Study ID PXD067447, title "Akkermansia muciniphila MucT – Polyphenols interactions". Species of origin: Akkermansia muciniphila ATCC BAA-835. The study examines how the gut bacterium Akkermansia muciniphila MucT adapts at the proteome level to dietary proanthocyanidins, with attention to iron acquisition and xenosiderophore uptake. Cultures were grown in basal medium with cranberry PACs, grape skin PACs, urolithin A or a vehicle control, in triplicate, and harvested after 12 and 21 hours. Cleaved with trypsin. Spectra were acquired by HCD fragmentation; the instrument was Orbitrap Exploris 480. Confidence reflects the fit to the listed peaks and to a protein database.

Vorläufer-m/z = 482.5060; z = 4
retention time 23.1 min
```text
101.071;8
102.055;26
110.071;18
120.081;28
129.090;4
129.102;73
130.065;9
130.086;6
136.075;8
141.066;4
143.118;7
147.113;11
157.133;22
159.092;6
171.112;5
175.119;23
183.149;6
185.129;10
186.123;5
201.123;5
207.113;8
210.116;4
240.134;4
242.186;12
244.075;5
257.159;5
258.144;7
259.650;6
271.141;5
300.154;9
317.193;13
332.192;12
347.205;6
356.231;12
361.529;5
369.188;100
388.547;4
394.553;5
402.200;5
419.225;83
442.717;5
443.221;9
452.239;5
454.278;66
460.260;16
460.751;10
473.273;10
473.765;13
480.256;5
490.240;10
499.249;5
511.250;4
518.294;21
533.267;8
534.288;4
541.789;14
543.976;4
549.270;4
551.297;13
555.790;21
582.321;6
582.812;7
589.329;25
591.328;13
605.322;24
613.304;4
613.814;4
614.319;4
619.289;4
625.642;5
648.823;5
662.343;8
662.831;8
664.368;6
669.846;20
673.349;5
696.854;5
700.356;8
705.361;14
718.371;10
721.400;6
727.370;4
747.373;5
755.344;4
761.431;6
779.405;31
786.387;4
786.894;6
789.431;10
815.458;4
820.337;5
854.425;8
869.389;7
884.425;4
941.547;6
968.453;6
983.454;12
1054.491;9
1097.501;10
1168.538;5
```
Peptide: IKNPEDRAWVEAVSGQK (prob. 95%); else IKNPADREWVEAVSGQK (prob. 5%)
The fragments do not clearly separate these candidates.
Modifications: none
Formula: C84H135N25O27
Calculated mass: 1925.9959 Da
Explained intensity: 38%
Species: Akkermansia muciniphila
Neutral mass: 1925.995 Da
Order not shown by the fragments: I1-K2, P4-E5, D6-W9, G15-Q16
Peak identities for the leading candidate:
101.071 → immonium Q
102.055 → immonium E
129.102 → y1-H2O
130.086 → y1-NH3
147.113 → y1
159.092 → immonium W
210.116 → y4^2+
242.186 → b2
257.159 → y2-H2O
258.144 → y2-NH3
259.650 → y5^2+
332.192 → y3
356.231 → b3
402.200 → y4-NH3
419.225 → y4
518.294 → y5
555.790 → b9^2+
582.321 → b5
589.329 → y6
605.322 → b10^2+
669.846 → b11^2+
673.349 → y12^2+
696.854 → b12-NH3^2+
700.356 → y7-H2O
705.361 → b12^2+
718.371 → y7
755.344 → PEDRAW internal
786.387 → y14^2+
786.894 → y14^2+ 13C
Probable second peptide in the scan: AIDIAYAAR [z=2] - y1 175.119, b2 185.129, b3 300.154, y3 317.193, y4 480.256, y5 551.297, y7 779.405